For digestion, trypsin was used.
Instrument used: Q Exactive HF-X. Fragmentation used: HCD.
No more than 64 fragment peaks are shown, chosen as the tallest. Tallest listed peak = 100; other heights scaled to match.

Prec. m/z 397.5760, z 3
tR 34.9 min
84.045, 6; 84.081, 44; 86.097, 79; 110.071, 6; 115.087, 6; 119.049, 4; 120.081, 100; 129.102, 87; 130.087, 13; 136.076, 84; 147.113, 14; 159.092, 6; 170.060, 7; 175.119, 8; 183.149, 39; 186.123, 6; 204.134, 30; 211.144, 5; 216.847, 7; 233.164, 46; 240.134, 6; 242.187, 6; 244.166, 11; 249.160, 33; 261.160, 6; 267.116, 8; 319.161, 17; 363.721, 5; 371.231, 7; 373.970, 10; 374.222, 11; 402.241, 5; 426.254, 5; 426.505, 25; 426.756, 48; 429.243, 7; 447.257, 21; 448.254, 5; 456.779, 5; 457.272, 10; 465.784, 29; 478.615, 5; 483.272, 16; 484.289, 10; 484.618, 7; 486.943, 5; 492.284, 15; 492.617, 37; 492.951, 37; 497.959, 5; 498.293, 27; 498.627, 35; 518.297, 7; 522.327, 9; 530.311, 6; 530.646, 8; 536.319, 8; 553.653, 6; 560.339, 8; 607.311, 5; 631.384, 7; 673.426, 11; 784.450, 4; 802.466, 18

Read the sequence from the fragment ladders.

A precursor at m/z 397.5760 with charge 3+ means a neutral mass of 1189.706 Da.

y ions: C-terminus first, starting mass water plus a proton (19.018):
y1 147.113: +128.095 = K
y2 204.134: +57.021 = G
y3 319.161: +115.027 = D
y4 447.257: +128.096 = K
y5 560.339: +113.082 = L/I
y6 673.426: +113.087 = L/I
y7 802.466: +129.040 = E
From: last y ion; to: whole peptide (MH+); difference: 388.25 = a stretch that the mass alone does not identify

b series, read from the N-terminus, beginning at a proton (1.007):
b2 261.160: +260.153 = a gap consistent with F + L/I
b4 518.297: +257.137 = a gap consistent with E + K, or R + T
b5 631.384: +113.087 = L/I

The complement of y 802.466 lies 128.09 from b 261.160: K

Putting the steps together: [gap 260.153]KELLKDGK. This is not a full sequence. L stands for leucine or isoleucine, which have the same mass.

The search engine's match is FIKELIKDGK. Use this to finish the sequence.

The gap of 260.153 is FI, calculated 260.152.
The whole peptide comes to 1189.707 Da, against 1189.706 measured.

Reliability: firm, 99%
Explained peaks:
* 147.113 = y1
* 204.134 = y2
* 319.161 = y3
* 447.257 = y4
* 560.339 = y5
* 673.426 = y6
* 802.466 = y7
* 465.784 = y8++
* 522.327 = y9++
* 261.160 = b2
* 518.297 = b4
* 631.384 = b5
* 129.102 = y1-H2O
* 130.087 = y1-NH3
* 429.243 = y4-H2O
* 784.450 = y7-H2O
* 456.779 = y8-H2O++
* 457.272 = y8-NH3++
* 186.123 = b3-H2O++
* 233.164 = a2
* 371.231 = IKE internal
* 84.045 = imm(E-H2O)
* 84.081 = imm(K-NH3)
* 86.097 = imm(L/I)
* 120.081 = imm(F)